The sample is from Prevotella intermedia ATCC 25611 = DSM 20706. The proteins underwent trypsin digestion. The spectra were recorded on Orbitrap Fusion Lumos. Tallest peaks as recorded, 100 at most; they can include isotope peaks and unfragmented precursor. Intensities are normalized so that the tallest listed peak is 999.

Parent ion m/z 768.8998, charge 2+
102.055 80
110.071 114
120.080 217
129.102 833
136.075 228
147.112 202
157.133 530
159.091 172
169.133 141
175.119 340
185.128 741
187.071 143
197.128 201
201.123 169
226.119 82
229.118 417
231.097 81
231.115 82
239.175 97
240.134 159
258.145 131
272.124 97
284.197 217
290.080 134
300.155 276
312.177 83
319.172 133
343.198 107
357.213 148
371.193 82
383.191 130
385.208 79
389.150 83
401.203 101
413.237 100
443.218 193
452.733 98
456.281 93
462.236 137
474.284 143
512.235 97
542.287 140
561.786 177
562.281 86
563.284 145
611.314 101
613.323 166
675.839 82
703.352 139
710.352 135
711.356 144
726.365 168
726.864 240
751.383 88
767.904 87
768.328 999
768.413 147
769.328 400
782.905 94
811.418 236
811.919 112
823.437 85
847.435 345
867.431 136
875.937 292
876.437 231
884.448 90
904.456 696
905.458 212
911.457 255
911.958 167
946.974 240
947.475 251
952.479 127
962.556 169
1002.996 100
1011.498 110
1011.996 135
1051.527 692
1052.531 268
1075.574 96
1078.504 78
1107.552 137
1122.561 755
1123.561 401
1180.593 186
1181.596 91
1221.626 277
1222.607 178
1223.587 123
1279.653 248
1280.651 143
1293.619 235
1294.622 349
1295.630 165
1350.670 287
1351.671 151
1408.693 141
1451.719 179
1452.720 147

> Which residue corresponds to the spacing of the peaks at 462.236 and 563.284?
The gap amounts to 101.048; the matching residue is threonine (T) at residue mass 101.048.

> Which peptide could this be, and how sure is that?
KEVEVELFTWEK
Est. probability: 0.99

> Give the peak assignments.
102.055 immonium E; 120.080 immonium F; 129.102 y1-H2O; 147.112 y1; 159.091 immonium W; 240.134 b2-H2O; 258.145 b2; 357.213 b3; 462.236 y3; 563.284 y4; 710.352 y5; 823.437 y6; 952.479 y7; 1051.527 y8; 1052.531 y8 13C; 1075.574 b9; 1180.593 y9; 1181.596 y9 13C; 1279.653 y10; 1280.651 y10 13C; 1408.693 y11
Another precursor seems to contribute: ALVEAAEGLTEVAFGPHAVMHR (3+, m/z 769.06): 175.119 y1; 185.128 b2; 284.197 b3; 312.177 y2; 413.237 b4; 443.218 y3; 542.287 y4; 613.323 y5; 847.435 y7; 904.456 y8; 1122.561 y10; 1221.626 y11; 1350.670 y12; 1451.719 y13